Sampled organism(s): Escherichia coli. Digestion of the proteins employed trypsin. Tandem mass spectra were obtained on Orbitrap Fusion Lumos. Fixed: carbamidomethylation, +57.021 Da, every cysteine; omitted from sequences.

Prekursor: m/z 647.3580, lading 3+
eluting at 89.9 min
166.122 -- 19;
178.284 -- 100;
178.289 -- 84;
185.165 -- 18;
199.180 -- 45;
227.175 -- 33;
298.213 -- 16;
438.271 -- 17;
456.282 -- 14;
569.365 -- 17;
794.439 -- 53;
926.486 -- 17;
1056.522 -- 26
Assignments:
| m/z | ion |
|---|---|
| 166.12 | y3++ +LAK |
| 794.44 | y8 |
| 1056.52 | y10 +MM |
| 227.18 | b2 +IL |
| 298.21 | b3 +A |
| 569.37 | b6 +LSA |
| 199.18 | a2 |
Candidate: ILALSALTTMMFSASALAK - strong, 90%
Mods: none | Formula: C87H150N20O25S2 | Matched intensity: 45% | Bonds covered: 6 of 18 | Protein match: Maltose/maltodextrin-binding periplasmic protein (malE, P0AEY0) | Taxon: Escherichia coli | Observed mass: 1939.052 Da | Order taken from the database: L4-A6, L7-T9, F12-A16, L17-K19